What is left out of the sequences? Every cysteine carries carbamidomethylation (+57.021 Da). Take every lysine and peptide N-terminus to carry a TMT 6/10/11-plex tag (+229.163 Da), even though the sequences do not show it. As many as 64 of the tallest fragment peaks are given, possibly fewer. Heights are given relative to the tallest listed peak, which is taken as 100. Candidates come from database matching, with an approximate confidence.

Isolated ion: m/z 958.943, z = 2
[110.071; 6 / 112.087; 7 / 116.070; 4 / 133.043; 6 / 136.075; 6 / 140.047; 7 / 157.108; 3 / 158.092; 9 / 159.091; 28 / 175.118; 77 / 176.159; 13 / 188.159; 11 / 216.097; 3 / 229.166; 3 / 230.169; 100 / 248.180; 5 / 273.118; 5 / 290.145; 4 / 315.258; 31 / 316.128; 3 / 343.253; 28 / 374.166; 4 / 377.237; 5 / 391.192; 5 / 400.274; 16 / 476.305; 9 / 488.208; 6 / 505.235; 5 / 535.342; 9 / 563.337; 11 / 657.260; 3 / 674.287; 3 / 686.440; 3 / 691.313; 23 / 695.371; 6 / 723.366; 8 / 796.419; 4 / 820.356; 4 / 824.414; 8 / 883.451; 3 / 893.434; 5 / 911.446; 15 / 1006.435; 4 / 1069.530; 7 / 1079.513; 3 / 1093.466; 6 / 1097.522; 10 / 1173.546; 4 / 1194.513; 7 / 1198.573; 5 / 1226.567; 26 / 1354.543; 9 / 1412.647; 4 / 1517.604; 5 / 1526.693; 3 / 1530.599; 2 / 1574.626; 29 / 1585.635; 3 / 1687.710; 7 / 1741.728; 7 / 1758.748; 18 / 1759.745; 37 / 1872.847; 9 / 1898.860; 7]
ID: IGYCTSWEWNTDR
Estimated confidence: firm
Other contenders: n/a
Modifications: only the fixed ones; Molecular formula: C82[13C]4H122N21[15N]O26S; Monoisotopic mass: 1915.8726 Da; Bond coverage: 12 of 12; Source protein: Uncharacterized protein (NEMVEDRAFT_v1g243682, A7S917); Location: 58-70; Protein's organism: Nematostella vectensis; Order not fixed by the main ion series: none
Ion assignments: tag ion (230.17), y1 (175.12), a1 (315.26), y12 (1574.63), b1 (343.25), immonium W (159.09), b8 (1226.57), y5 (691.31), b2 (400.27), b6 (911.45), b3 (563.34), b7 (1097.52), a3 (535.34), y1-NH3 (158.09), y10 (1354.54), b4 (723.37), b5 (824.41), immonium R-NH3 (112.09), a7 (1069.53), y9 (1194.51), y4-NH3 (488.21), y8 (1093.47), immonium C(cam) (133.04), a4 (695.37), immonium Y (136.08), y4 (505.24), y11 (1517.60), a8 (1198.57), b6-H2O (893.43), y2-NH3 (273.12), y3 (391.19), y7 (1006.44), y6 (820.36), y2 (290.15), a5 (796.42), y3-NH3 (374.17), b9 (1412.65), a6 (883.45), y5-NH3 (674.29), b7-H2O (1079.51), internal WE (316.13), internal NT (216.10), y1-H2O (157.11), b10 (1526.69)

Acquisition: The sample under study is from Nematostella vectensis. enzyme=trypsin. Instrument: Q Exactive.